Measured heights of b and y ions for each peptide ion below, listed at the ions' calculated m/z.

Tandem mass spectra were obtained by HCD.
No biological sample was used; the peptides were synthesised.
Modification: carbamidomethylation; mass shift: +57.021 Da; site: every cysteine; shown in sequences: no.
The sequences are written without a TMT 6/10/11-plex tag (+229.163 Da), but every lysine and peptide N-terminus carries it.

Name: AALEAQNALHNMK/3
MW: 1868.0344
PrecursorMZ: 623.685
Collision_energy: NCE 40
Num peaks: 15
301.207 19 b1
372.244 26 b2
376.276 64 y1
379.713 16 y4²⁺
485.328 40 b3
507.316 40 y2
614.371 100 b4
621.359 69 y3
685.408 47 b5
758.418 27 y4
813.467 38 b6
871.502 8 y5
927.510 26 b7
998.547 22 b8
1111.631 6 b9

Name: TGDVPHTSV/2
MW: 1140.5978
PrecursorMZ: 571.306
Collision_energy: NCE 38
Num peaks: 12
118.086 2 y1
205.118 3 y2
331.218 1 b1
418.727 28 b6²⁺
443.225 4 y4
469.251 14 b7²⁺
503.266 67 b3
512.767 8 b8²⁺
540.278 6 y5
602.335 100 b4
699.387 12 b5
836.446 5 b6

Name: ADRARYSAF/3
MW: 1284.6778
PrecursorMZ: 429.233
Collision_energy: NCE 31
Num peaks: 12
166.086 100 y1
237.123 12 y2
286.671 12 b3²⁺
301.207 6 b1
400.240 6 b5²⁺
416.234 54 b2
435.733 63 y7²⁺
493.246 5 y8²⁺
525.288 12 b7²⁺
560.807 6 b8²⁺
643.320 3 y5
714.357 18 y6

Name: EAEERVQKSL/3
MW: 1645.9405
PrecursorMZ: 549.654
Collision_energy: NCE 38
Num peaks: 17
132.102 2 y1
219.134 5 y2
359.213 11 b1
402.263 3 y5²⁺
422.722 15 b5²⁺
430.250 12 b2
472.256 1 b6²⁺
480.314 14 y6²⁺
544.835 100 y7²⁺
559.292 62 b3
576.392 15 y3
609.356 2 y8²⁺
644.875 20 y9²⁺
688.335 12 b4
704.450 16 y4
803.519 9 y5
1071.563 2 b7

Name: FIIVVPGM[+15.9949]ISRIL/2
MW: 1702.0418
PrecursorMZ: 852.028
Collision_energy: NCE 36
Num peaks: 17
245.186 3 y2
377.239 100 b1
401.287 6 y3
488.319 5 y4
490.323 87 b2
601.403 6 y5
603.407 71 b3
702.475 76 b4
729.939 7 b11²⁺
801.544 75 b5
902.513 13 y8
955.618 3 b7
1001.581 5 y9
1100.650 6 y10
1102.653 1 b8
1213.734 7 y11
1326.818 4 y12

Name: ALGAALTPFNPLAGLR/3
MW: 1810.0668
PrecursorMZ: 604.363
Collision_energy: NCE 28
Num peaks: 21
175.119 2 y1
301.207 1 b1
313.703 7 y6²⁺
345.224 4 y3
370.724 3 y7²⁺
416.262 6 y4
471.313 2 b3
492.785 66 y9²⁺
529.346 4 y5
542.350 18 b4
543.309 16 y10²⁺
613.387 90 b5
626.398 50 y6
726.471 65 b6
740.441 31 y7
827.519 58 b7
887.510 15 y8
984.562 100 y9
1071.640 1 b9
1085.610 9 y10
1185.683 1 b10

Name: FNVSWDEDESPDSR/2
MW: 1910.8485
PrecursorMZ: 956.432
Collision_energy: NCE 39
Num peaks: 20
175.119 13 y1
262.151 100 y2
377.178 1 y3
377.239 16 b1
474.231 5 y4
491.282 24 b2
561.263 11 y5
590.350 9 b3
677.382 8 b4
690.305 12 y6
805.332 2 y7
863.461 1 b5
934.375 6 y8
978.488 6 b6
1049.402 1 y9
1107.531 1 b7
1222.558 3 b8
1235.481 1 y10
1322.513 2 y11
1351.600 1 b9

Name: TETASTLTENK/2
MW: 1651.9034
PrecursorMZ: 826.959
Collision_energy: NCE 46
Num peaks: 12
331.218 70 b1
376.276 47 y1
460.260 100 b2
490.319 34 y2
561.308 76 b3
619.361 13 y3
632.345 51 b4
719.377 52 b5
720.409 25 y4
820.425 26 b6
833.493 7 y5
934.541 8 y6

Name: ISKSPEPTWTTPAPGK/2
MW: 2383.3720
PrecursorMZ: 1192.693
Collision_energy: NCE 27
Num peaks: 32
343.254 8 b1
376.276 14 y1
430.286 3 b2
433.297 2 y2
530.350 100 y3
601.387 4 y4
649.890 2 b8²⁺
698.440 85 y5
742.929 4 b9²⁺
787.544 19 b3
793.453 6 b10²⁺
799.488 21 y6
843.977 8 b11²⁺
874.576 29 b4
900.535 14 y7
928.022 11 b13²⁺
978.054 3 y14²⁺
1005.059 1 b15²⁺
1021.570 17 y15²⁺
1086.615 8 y8
1100.672 37 b6
1187.662 2 y9
1197.724 1 b7
1284.715 26 y10
1298.772 9 b8
1413.758 1 y11
1484.851 9 b9
1510.810 16 y12
1585.899 10 b10
1597.842 7 y13
1686.947 20 b11
1855.037 18 b13

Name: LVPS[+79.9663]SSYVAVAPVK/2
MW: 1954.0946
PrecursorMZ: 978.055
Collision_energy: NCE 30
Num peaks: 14
343.254 29 b1
376.276 30 y1
442.323 100 b2
475.344 3 y2
572.397 39 y3
643.434 24 y4
742.502 6 y5
813.540 9 y6
912.608 4 y7
1075.671 2 y8
1249.735 5 y10
1312.675 3 b10
1383.712 4 b11
1513.786 7 y12

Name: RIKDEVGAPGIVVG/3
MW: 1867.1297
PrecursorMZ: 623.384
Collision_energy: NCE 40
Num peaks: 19
175.108 13 y2
386.271 2 b1
428.810 2 b3²⁺
486.324 29 b4²⁺
550.845 8 b5²⁺
600.379 3 b6²⁺
628.890 17 b7²⁺
664.409 33 b8²⁺
712.935 11 b9²⁺
741.446 100 b10²⁺
741.940 80 y13²⁺
797.988 14 b11²⁺
847.522 2 b12²⁺
971.640 2 b4
1100.683 1 b5
1256.773 1 b7
1327.810 4 b8
1481.884 3 b10
1482.873 2 y13

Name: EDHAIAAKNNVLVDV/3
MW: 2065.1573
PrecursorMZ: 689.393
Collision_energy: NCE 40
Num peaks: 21
118.086 3 y1
233.113 9 y2
306.153 100 b3²⁺
332.182 1 y3
341.672 91 b4²⁺
359.213 4 b1
398.214 28 b5²⁺
433.732 24 b6²⁺
469.251 4 b7²⁺
474.240 31 b2
611.299 24 b3
647.880 8 b8²⁺
682.336 24 b4
704.901 6 b9²⁺
728.440 16 y12²⁺
761.923 21 b10²⁺
795.420 5 b5
811.457 8 b11²⁺
866.457 3 b6
867.999 2 b12²⁺
937.494 1 b7

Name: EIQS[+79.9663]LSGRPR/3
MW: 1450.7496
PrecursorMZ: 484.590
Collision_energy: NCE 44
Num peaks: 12
175.119 34 y1
214.640 1 y3²⁺
243.151 5 y4²⁺
272.172 38 y2
286.667 9 y5²⁺
343.209 7 y6²⁺
359.213 100 b1
472.297 61 b2
485.294 6 y4
572.326 14 y5
600.355 19 b3
685.410 2 y6